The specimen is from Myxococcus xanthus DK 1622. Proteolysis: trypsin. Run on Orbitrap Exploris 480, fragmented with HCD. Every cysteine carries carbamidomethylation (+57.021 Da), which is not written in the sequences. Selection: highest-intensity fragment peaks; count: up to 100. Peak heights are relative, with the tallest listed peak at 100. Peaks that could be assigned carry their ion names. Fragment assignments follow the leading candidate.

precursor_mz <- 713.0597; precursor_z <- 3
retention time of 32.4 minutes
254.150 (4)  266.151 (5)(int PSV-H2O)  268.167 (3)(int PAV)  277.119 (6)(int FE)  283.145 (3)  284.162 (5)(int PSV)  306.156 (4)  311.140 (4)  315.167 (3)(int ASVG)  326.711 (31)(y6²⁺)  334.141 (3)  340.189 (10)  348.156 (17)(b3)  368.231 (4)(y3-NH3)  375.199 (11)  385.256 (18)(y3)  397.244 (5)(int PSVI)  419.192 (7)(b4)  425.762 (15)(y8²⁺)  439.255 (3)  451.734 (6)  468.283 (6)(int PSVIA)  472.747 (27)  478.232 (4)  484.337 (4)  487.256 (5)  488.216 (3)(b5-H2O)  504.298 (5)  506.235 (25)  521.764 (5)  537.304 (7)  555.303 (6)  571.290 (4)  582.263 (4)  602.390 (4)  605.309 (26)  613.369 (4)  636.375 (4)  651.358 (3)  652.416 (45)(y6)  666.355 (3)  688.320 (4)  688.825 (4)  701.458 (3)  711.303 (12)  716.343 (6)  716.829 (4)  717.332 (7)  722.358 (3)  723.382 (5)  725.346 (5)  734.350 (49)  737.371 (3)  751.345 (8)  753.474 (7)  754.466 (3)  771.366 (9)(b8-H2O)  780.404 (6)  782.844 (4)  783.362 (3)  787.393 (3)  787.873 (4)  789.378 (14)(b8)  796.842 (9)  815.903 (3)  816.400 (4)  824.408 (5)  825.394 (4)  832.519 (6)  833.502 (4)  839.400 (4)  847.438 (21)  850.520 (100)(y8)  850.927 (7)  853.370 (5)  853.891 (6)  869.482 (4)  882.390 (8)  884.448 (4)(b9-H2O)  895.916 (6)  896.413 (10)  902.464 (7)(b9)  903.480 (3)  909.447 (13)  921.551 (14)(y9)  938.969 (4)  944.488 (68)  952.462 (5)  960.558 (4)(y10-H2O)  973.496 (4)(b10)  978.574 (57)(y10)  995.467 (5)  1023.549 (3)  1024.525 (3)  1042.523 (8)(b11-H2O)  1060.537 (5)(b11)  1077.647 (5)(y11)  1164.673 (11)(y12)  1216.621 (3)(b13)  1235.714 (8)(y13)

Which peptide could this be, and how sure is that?
AFEASPSVIASVGAPTPAVPLR, probability 99%
Likely co-fragmented peptide: VVPHAFEEPKYFEGCLPIEVMAER (4+, m/z 712.60): y3 375.199, b5 504.298, y5 605.309, b6 651.358, y6 734.350, b7 780.404, y7 847.438, b8 909.447, y8 944.488